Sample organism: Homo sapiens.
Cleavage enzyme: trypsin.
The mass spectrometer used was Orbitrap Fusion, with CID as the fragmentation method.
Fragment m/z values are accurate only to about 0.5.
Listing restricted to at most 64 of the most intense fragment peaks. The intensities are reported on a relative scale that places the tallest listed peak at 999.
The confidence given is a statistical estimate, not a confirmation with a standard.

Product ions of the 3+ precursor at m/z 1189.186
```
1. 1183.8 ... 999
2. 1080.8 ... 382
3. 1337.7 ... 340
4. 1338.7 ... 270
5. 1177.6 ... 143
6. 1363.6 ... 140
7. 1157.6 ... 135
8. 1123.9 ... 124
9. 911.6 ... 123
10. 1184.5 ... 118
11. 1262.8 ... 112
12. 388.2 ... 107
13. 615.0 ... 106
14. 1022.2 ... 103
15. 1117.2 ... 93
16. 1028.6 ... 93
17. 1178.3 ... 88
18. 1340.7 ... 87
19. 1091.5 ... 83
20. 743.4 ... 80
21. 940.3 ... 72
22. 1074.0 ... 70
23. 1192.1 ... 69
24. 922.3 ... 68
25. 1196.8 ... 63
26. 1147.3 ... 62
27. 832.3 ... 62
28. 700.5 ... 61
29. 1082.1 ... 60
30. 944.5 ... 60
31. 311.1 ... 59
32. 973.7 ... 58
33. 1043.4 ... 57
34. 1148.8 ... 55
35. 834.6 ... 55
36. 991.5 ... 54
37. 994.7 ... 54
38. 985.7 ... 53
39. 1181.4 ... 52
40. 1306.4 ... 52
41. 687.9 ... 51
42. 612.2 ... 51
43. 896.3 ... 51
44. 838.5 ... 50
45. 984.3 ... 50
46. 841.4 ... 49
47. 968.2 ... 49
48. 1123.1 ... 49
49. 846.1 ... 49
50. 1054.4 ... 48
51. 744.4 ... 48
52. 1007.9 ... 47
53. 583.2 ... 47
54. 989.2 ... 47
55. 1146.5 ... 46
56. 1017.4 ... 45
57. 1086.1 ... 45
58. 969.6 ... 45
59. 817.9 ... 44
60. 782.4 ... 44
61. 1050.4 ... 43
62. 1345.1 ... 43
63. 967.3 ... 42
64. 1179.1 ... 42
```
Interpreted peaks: 388.2 y4 | 743.4 y7 | 1028.6 y10 | 1157.6 y11 | 615.0 y12++ | 1017.4 y19++ | 1082.1 y20++ | 1363.6 y26++ | 583.2 b6 | 841.4 b8 | 1043.4 b10 | 1340.7 y13-NH3 | 311.1 b3-NH3 | 744.4 y7 iso1
Proposed sequence: QAQTGPEEDSGSSEEESDSEEEAETLAQVKPSGK (confidence 90%)
PTMs: none | Calculated monoisotopic mass: 3564.5347 Da | Share of listed intensity explained: 18% | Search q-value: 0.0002 | Taxon: Homo sapiens | Precursor neutral mass: 3564.536 Da | Termini: one end was not made by the enzyme | Order not shown by the fragments: Q1-P6, D9-S10, G11-E14, E16-E22, T25-A27, Q28-K30, P31-K34